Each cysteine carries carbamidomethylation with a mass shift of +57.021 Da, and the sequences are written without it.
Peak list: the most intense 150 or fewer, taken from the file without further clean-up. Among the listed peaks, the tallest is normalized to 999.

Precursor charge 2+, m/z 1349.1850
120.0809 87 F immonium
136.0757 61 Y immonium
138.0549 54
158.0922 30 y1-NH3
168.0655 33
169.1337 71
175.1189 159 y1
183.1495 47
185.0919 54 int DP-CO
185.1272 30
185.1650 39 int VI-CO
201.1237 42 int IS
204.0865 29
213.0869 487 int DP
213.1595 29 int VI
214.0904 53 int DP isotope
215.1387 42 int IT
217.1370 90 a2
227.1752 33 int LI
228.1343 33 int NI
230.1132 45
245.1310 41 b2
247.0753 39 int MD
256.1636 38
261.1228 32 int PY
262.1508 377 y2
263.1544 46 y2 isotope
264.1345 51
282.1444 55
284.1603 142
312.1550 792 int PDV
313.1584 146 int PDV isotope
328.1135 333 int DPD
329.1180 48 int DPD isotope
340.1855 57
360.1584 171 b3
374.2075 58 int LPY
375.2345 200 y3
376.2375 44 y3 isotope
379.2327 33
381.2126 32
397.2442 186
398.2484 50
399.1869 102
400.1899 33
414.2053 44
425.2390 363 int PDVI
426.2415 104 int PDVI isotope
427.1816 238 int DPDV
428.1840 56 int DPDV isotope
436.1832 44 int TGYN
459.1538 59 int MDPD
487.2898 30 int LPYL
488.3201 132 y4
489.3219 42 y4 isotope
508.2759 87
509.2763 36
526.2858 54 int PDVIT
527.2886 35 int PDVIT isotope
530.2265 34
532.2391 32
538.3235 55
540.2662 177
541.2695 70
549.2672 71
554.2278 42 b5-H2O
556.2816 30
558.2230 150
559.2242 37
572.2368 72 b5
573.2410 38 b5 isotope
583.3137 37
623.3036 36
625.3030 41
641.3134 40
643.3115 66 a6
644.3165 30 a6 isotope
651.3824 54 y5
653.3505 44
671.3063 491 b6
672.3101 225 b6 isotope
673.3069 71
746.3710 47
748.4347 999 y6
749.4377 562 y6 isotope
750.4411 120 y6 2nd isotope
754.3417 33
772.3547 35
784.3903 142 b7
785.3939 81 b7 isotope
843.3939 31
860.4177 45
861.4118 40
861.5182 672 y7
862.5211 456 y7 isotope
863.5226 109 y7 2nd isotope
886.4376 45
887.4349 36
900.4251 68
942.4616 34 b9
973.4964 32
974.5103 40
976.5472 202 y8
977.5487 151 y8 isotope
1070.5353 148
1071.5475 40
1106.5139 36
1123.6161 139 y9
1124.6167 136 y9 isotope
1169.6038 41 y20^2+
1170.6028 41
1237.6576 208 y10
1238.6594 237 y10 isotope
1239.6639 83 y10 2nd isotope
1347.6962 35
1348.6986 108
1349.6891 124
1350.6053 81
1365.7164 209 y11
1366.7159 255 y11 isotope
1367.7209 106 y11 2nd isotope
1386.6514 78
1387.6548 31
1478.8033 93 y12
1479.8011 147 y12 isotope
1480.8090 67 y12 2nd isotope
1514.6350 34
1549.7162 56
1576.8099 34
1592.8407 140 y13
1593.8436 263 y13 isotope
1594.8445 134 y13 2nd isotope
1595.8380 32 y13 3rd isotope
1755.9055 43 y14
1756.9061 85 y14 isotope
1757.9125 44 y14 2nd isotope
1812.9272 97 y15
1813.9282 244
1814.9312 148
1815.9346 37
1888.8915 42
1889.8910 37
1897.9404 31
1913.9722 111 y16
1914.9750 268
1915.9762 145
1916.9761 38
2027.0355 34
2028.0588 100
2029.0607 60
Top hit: IMDPDVITGYNIQNFDLPYLISR (99%)
Monoisotopic mass: 2696.3520 Da; Precursor mass error: +1.3 ppm; Share of listed intensity explained: 72%; Precursor neutral mass: 2696.355 Da

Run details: The material is from Homo sapiens. Sample conditions: strain: HEK293; material: cells; extract: total proteome; method: SILAC labelling; fraction: 03. Peptides were generated by digestion with trypsin. The fragmentation method was HCD.